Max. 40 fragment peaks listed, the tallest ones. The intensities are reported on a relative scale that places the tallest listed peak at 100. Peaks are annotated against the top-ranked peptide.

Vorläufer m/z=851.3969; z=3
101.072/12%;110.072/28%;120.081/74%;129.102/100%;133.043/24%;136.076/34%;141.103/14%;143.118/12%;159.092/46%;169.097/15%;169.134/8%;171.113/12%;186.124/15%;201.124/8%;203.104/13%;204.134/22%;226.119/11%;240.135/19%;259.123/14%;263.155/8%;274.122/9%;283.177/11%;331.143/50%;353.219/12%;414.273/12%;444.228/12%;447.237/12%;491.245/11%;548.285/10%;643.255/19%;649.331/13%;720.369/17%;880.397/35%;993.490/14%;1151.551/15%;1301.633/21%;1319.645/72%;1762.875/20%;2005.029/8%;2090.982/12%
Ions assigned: 129.102 = y(1)-H2O, 120.081 = Imm-F, 1319.645 = y(13), 331.143 = b(3), 159.092 = Imm-W, 880.397 = y(8), 133.043 = Imm-C(cam), 204.134 = y(2), 1301.633 = y(13)-H2O, 643.255 = int(PTVDDD), 720.369 = y(7), 186.124 = y(2)-H2O, 1151.551 = y(11), 169.097 = int(PA), 993.490 = y(9), 141.103 = int(PA-CO), 203.104 = int(TT), 649.331 = y(6), 171.113 = b(2), 444.228 = b(4), 447.237 = y(4), 143.118 = a(2), 226.119 = int(PAG), 548.285 = y(5), 274.122 = int(C[Carbamidomethyl]L), 201.124 = int(TV)
Best hit: AVC[Carbamidomethyl]LPTVDDDFPAGTLC[Carbamidomethyl]ATTGWGK, probability 99%
Chemical formula: C111H170N28O37S2 | Intensity explained: 76% | Measured neutral mass: 2551.169 Da | Stretches of unproven order: A1-V2, P5-F11, P12-A13, G14-T15, G21-W22, G23-K24

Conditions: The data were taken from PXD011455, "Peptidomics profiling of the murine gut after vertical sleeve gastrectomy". The analysed material came from Mus musculus. Sample details: extract: 80% acetonitrile supernatant, HLB solid phase extraction, reduced and alkylated peptides. The peptides were analyzed without enzymatic digestion. Recorded on Q Exactive.